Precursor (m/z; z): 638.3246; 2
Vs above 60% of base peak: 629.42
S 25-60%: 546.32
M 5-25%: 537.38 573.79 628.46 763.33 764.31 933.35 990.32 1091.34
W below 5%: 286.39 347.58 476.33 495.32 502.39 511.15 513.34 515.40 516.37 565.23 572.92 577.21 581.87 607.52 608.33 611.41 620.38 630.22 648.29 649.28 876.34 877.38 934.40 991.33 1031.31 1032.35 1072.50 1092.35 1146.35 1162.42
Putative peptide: IATGGLDATEAEK
Chance of being right: 99%
PTMs: none; Molecular formula: C53H90N14O22; Mass error: -0.6 ppm; Explained intensity: 85%; Bond coverage: 8 of 12; Organism: Bemisia tabaci; Neutral mass: 1274.635 Da
Peaks accounted for:
- 629.42: parent-H2O++
- 546.32: y11++
- 763.33: y7
- 1091.34: y11
- 537.38: y11-H2O++
- 990.32: y10
- 764.31: y7 isotope
- 933.35: y9
- 628.46: b7
- 648.29: y6
- 581.87: y12++
- 876.34: y8
- 577.21: y5
- 1092.35: y11 isotope
- 495.32: b6-H2O
- 991.33: y10 isotope
- 934.40: y9 isotope
- 513.34: b6
- 877.38: y8 isotope
- 649.28: y6 isotope

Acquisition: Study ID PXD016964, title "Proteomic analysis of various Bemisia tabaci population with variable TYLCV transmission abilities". Sample from Bemisia tabaci. Experimental condition: material: whole adult insects; medium: cotton seedlings. The protein sample was treated with trypsin for digestion. Which instrument? LTQ Orbitrap Velos. Fragment masses are of low resolution, good to about 0.5 m/z.